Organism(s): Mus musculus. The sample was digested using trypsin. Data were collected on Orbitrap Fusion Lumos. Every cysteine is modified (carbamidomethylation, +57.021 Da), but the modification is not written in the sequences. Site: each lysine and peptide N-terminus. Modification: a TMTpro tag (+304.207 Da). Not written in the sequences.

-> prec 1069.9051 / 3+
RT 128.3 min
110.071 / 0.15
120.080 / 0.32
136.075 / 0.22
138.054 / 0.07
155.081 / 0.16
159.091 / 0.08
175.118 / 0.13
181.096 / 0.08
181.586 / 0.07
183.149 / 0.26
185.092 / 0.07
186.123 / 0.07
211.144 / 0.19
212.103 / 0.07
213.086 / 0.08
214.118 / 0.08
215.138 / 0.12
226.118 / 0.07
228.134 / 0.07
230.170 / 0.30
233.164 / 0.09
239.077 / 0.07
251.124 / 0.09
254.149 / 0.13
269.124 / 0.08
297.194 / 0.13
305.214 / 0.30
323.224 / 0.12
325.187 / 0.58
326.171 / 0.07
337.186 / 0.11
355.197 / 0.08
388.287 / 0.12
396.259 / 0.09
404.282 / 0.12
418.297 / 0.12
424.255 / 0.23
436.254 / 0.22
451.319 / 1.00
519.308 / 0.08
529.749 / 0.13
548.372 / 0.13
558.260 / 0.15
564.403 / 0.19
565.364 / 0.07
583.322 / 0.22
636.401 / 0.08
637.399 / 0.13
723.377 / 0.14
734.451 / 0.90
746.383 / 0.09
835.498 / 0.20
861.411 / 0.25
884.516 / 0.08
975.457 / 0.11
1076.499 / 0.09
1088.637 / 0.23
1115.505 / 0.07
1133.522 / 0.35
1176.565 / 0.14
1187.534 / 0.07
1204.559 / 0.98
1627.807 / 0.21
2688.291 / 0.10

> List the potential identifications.
MFYDNTGAPINVMFLTPGVTPWK (99%)

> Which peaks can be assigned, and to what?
{"120.080": "imm F", "136.075": "imm Y", "155.081": "int(PG)", "159.091": "imm W", "183.149": "int(PI-CO)", "186.123": "int(NV-CO)", "211.144": "int(PI)", "214.118": "int(NV)", "215.138": "int(LT)", "226.118": "int(GAP)", "228.134": "int(IN)", "254.149": "int(PGV)", "305.214": "cleaved tag", "325.187": "int(PIN)", "355.197": "int(TPGV)", "424.255": "int(PINV)", "436.254": "b1", "451.319": "y1", "583.322": "b2", "637.399": "y2", "734.451": "y3", "746.383": "b3", "835.498": "y4", "861.411": "b4", "975.457": "b5", "1076.499": "b6", "1088.637": "y7", "1115.505": "b7-H2O", "1133.522": "b7", "1176.565": "a8", "1187.534": "b8-NH3", "1204.559": "b8", "1627.807": "b12"}

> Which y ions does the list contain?
y1, y2, y3, y4 and y7.

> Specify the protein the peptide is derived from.
Acid sphingomyelinase-like phosphodiesterase 3b (Smpdl3b, P58242), residues 285 to 307.

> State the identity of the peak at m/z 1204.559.
At m/z 1204.559: b8, corresponding to the first 8 residues (MFYDNTGA), charge 1+.